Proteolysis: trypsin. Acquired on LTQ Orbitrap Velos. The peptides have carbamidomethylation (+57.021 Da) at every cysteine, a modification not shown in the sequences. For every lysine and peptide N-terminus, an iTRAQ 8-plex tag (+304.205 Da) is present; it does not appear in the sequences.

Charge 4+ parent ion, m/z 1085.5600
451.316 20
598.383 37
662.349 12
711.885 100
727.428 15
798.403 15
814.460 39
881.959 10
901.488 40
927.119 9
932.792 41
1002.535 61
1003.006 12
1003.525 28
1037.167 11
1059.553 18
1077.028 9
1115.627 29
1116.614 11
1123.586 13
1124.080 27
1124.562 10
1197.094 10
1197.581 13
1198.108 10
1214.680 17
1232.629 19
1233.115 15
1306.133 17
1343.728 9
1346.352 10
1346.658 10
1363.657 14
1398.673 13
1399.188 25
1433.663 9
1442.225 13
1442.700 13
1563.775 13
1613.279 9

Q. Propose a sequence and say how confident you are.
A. VFNRFPEEVPQDGGQLQM[Oxidation]AFNASLEVLTSSEFK
Confidence: very high

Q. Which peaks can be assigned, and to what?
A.
m/z 711.885: b9^2+
m/z 1002.535: y6
m/z 901.488: y5
m/z 814.460: y4
m/z 598.383: y2
m/z 1115.627: y7
m/z 1124.080: b17^2+ iso1
m/z 451.316: y1
m/z 1232.629: b19^2+
m/z 1059.553: b16^2+
m/z 1214.680: y8
m/z 1306.133: b20^2+
m/z 727.428: y3
m/z 1398.673: b22^2+
m/z 1123.586: b17^2+
m/z 1442.225: b23^2+
m/z 1003.006: b15^2+
m/z 662.349: b8^2+
m/z 1346.658: y22^2+
m/z 1197.094: b18^2+
m/z 881.959: b12^2+
m/z 1343.728: y9

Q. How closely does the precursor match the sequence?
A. The computed m/z is 1085.5596; the error is therefore +0.4 ppm.

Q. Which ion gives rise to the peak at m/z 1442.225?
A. The ion b23^2+ gives the peak at m/z 1442.225; it corresponds to the first 23 residues (VFNRFPEEVPQDGGQLQMAFNAS), charge 2+.

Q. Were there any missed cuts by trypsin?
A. Yes: after R4 (1 in all).

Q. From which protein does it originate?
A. Protein transport protein SEC23 (PTTT1_LOCUS1676, A0A8J9RXX2), residues 58 to 90.